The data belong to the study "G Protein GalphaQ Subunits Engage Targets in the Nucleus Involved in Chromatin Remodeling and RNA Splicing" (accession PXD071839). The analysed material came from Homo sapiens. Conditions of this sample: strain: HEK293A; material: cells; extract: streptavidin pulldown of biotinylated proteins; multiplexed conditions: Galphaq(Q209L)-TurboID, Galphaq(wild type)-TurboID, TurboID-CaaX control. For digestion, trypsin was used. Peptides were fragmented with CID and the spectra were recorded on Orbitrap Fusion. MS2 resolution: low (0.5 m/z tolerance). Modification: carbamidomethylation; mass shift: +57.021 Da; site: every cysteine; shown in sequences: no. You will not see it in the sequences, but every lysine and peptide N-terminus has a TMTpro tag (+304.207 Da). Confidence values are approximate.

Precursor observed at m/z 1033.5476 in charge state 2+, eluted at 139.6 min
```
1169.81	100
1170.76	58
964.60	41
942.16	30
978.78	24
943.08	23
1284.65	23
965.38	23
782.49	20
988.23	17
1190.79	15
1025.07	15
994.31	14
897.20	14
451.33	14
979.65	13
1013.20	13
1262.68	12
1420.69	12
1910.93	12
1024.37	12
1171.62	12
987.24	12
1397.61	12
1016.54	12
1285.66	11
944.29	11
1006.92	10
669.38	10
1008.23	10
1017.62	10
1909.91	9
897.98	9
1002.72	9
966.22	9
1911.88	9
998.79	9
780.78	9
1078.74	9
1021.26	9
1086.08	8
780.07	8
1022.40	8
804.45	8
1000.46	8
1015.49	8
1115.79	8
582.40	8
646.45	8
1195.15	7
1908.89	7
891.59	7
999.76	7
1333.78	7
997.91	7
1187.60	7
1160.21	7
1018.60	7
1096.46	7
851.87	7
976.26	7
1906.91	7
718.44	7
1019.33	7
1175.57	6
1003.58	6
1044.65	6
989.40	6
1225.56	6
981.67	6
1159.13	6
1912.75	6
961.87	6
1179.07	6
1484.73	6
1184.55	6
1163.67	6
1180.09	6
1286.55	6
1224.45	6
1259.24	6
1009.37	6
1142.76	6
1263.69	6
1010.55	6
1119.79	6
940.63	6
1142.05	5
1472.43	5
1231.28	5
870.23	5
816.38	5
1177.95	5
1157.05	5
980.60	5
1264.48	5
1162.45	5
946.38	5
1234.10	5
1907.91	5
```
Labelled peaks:
y1+	451.33
y2+	582.40
y3+	669.38
y4+	782.49
y6+	1044.65
y7+	1175.57
y8+	1262.68
y9+	1333.78
y10+	1420.69
b3+	646.45
b5+	804.45
b6+	891.59
b8+	1169.81
b9+	1284.65
b10+	1397.61
b11+	1484.73
precursor-H2O++	1024.37
b8+ iso1	1170.76
y8+ iso1	1263.69
b9+ iso1	1285.66
Assignment: NNLSASMFDLSMK
P(correct): 99%
Molecular formula: C77[13C]14H150N18[15N]4O27S2
Precursor mass error: -1.3 ppm
Cleavages seen: 10 of 12
Protein match: Rab11 family-interacting protein 5 (RAB11FIP5, Q9BXF6)
Location: 171-183
Neutral mass: 2065.081 Da
Residues the ladder does not order: N1-L3